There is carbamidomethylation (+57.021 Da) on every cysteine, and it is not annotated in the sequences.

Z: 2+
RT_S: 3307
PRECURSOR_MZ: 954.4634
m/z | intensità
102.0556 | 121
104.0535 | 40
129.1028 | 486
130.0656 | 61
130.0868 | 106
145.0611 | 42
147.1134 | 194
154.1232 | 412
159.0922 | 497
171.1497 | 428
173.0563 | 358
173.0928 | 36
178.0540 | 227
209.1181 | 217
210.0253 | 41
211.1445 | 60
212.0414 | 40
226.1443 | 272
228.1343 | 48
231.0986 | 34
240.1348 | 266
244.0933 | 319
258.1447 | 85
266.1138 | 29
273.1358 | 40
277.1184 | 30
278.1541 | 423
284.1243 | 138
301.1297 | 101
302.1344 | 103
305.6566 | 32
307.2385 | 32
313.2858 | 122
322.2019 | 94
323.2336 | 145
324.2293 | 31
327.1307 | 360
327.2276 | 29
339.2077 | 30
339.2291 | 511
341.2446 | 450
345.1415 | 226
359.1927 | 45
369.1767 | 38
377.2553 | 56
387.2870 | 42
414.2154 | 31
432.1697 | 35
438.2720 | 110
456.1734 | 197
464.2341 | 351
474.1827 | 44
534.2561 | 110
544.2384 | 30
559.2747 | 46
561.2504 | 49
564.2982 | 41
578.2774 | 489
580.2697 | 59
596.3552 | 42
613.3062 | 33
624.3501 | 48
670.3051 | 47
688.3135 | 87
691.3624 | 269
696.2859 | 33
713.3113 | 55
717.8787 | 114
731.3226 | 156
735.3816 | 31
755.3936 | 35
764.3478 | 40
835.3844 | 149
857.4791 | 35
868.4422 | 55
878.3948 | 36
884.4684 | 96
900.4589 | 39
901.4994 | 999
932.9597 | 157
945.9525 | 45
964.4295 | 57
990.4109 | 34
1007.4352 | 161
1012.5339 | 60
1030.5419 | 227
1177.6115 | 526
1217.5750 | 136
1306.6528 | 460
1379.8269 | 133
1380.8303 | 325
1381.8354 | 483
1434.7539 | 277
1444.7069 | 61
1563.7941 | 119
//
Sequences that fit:
* (+43.01)-EATEKEFEPLLNWMK | 90%
Calculated mass: 1906.9135 Da; Matched intensity: 65%; Precursor neutral mass: 1906.912 Da
Peak identities: 901.4994 (y7); 1177.6115 (y9); 159.0922 (W immonium); 578.2774 (y4); 129.1028 (y1-H2O); 1306.6528 (y10); 278.1541 (y2); 327.1307 (b3-H2O); 173.0563 (b1); 464.2341 (y3); 244.0933 (b2); 1434.7539 (y11); 691.3624 (y5); 240.1348 (internal-EK-H2O); 1030.5419 (y8); 345.1415 (b3); 456.1734 (b4-H2O); 147.1134 (y1); 1007.4352 (b8); 731.3226 (b6); 284.1243 (internal-ATE-H2O); 1217.5750 (b10); 102.0556 (E immonium); 1563.7941 (y12); 717.8787 (y11^2); 438.2720 (internal-PLLN); 534.2561 (internal-EKEF); 130.0868 (y1-NH3); 302.1344 (internal-ATE); 301.1297 (internal-NW); 884.4684 (y7-NH3); 258.1447 (internal-EK); 1444.7069 (b12); 211.1445 (internal-PL); 1012.5339 (y8-H2O); 868.4422 (y14^2); 713.3113 (b6-H2O); 561.2504 (y4-NH3); 228.1343 (internal-LN); 624.3501 (internal-PLLNW); 359.1927 (internal-TEK); 945.9525 (prec-NH3^2); 474.1827 (b4); 145.0611 (a1); 273.1358 (internal-NW-CO); 104.0535 (M immonium); 878.3948 (b7); 173.0928 (internal-AT); 432.1697 (internal-NWM); 755.3936 (internal-PLLNWM); 231.0986 (internal-TE); 990.4109 (b8-NH3); 414.2154 (internal-LNW); 324.2293 (internal-PLL); 544.2384 (b9-NH3^2); 277.1184 (internal-EF)

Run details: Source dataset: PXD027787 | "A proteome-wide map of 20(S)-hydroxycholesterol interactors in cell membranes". The sample originates from Mus musculus. Sample conditions: strain: NIH3T3; material: cell lysate; extract: biotinylated 20(S)-hydroxycholesterol probe pulldown. The proteins had been digested by trypsin. The peptide ions were fragmented by HCD.